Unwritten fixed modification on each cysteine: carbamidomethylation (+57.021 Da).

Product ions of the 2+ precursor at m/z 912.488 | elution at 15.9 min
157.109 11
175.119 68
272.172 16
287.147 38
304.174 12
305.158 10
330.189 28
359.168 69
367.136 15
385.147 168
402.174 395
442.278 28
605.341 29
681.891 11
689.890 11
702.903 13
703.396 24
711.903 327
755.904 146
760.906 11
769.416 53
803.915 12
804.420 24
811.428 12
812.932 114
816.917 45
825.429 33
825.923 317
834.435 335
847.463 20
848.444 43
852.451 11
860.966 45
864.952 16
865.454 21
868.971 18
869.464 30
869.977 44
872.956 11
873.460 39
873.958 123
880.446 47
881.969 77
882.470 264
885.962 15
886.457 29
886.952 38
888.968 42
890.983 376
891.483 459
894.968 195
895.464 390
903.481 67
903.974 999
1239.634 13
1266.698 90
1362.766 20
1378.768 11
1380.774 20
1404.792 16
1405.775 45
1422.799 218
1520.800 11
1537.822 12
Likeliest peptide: [+43.0058]-SRDPQTHVVRYPVAR
Reliability: very low
Precursor neutral mass: 1822.961 Da
Interpreted peaks: precursor-NH3(2+) 903.974, b3 402.174, y12(2+) 711.903, y12 1422.799, b3-NH3 385.147, y1 175.119, precursor-H2O(2+) 903.481, y13(2+) 769.416, y12-NH3 1405.775, b14-NH3(2+) 816.917, b2 287.147, b14(2+) 825.429, y5 605.341, y4 442.278, y12-NH3(2+) 703.396, y14(2+) 847.463, y12-H2O 1404.792, y12-H2O(2+) 702.903, y13 1537.822, y1-H2O 157.109, y13-NH3 1520.800, y13-NH3(2+) 760.906

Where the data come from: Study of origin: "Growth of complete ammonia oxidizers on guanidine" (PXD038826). The sample is from Candidatus Nitrospira inopinata. Proteins were digested with trypsin. These are HCD spectra acquired on Q Exactive HF.